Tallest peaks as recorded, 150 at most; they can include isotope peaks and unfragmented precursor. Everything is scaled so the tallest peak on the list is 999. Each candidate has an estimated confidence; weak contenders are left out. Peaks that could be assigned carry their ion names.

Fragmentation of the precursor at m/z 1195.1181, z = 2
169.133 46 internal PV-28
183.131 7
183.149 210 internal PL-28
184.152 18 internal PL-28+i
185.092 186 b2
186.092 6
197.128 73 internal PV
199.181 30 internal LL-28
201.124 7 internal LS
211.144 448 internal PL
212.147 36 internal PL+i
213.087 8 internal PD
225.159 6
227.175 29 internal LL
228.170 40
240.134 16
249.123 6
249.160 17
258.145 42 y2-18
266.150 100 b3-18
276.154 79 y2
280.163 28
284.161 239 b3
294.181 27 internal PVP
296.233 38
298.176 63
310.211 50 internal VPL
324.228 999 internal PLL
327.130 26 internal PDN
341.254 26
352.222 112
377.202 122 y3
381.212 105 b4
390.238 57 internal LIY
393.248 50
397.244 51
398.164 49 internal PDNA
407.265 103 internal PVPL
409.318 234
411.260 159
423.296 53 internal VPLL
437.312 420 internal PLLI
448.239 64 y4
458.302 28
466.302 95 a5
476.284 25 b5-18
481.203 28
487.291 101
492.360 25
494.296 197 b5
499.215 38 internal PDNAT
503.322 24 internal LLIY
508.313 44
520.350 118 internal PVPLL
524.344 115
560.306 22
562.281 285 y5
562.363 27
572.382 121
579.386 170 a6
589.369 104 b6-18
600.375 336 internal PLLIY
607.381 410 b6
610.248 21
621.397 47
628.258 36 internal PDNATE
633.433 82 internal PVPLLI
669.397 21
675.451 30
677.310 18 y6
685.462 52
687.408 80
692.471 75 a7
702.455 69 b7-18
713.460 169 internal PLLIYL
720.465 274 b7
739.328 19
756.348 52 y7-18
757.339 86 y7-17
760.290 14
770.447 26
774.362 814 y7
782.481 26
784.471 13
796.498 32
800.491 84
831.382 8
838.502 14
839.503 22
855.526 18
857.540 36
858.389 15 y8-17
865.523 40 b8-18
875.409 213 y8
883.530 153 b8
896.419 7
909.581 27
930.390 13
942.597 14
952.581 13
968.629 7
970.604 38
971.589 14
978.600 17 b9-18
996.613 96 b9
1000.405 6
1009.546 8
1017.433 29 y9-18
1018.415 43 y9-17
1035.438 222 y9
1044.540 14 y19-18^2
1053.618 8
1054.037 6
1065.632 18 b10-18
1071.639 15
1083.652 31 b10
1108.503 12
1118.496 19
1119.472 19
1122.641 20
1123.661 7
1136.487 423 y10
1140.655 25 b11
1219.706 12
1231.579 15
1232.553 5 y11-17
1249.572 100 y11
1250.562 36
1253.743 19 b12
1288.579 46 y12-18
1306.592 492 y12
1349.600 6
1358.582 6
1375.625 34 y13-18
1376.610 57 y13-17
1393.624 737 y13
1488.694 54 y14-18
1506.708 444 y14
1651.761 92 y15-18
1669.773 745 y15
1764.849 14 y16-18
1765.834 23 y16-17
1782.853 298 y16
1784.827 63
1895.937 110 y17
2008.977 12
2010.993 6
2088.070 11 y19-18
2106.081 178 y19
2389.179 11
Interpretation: SPVPLLIYLSGLTC(+57.02)TPDNATEK 99%
PTMs: carbamidomethylation on C14
Chemical formula: C106H173N25O35S
Calculated monoisotopic mass: 2388.2247 Da
Mass error: -1.3 ppm
Bonds covered: 19 of 21
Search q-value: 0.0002

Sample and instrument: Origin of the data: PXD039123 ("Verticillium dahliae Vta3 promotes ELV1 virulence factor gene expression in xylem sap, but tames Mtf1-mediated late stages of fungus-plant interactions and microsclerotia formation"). The material is from Verticillium dahliae JR2. Recorded for this sample: strain: JR2; material: mycelium; medium: potato dextrose medium; time: 5 days growth; extract: GFP-Trap pull-down eluate. Digested with trypsin. Instrument | Q Exactive HF. Processing: isotope clusters collapsed and converted to charge 1; other peaks left as measured.